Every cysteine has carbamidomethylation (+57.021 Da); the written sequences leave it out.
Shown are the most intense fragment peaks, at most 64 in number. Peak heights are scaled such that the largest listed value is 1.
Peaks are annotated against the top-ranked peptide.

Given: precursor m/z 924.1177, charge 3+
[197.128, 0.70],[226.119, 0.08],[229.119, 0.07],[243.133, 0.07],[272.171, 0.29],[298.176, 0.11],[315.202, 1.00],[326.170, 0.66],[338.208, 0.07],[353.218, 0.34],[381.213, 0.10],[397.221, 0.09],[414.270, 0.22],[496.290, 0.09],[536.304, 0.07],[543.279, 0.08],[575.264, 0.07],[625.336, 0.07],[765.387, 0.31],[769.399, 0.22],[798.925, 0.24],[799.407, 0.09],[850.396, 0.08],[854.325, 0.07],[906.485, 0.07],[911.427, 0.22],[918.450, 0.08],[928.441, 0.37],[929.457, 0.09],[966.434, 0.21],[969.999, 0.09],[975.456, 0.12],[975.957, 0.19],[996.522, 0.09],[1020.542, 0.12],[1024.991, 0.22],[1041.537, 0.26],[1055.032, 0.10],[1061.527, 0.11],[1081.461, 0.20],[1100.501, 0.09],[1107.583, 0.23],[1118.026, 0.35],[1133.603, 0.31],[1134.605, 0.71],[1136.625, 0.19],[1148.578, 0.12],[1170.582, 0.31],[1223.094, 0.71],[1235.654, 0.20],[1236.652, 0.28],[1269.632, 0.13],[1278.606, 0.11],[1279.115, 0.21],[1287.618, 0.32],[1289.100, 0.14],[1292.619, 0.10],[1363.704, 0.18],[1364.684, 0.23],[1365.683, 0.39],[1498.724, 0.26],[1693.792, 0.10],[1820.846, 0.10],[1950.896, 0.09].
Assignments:
- y6, 765.387
- y7, 928.441
- y8, 1041.537
- y9, 1170.582
- y10, 1269.632
- y12, 1498.724
- y16, 1820.846
- y17++, 975.456
- y18++, 1024.991
- y19++, 1118.026
- y21++, 1223.094
- y22++, 1287.618
- b2, 197.128
- b3, 326.170
- b5, 536.304
- y7-NH3, 911.427
- y17-H2O++, 966.434
- y22-H2O++, 1278.606
- y22-NH3++, 1279.115
- a3, 298.176
- parent-NH3+++, 918.450
- VE internal, 229.119
- EL internal, 243.133
- PLW internal, 397.221
- PLWV internal, 496.290
- PLWVE internal, 625.336
- y17++ isotope, 975.957
Peptide: PVEPLWVEGAGHNDVELYGQYLER
Reliability: confident, 99%
Chemical formula: C126H184N32O39; Explained intensity: 47%; Bond coverage: 12 of 23; Species: Homo sapiens

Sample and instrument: Species of origin: Homo sapiens. Recorded for this sample: run type: fraction series; strain: MHCC97H; material: cells; health: hepatocellular carcinoma; method: Q Exactive, data-dependent LC-MS/MS; fraction: fraction 6. Precursor fragmentation: HCD.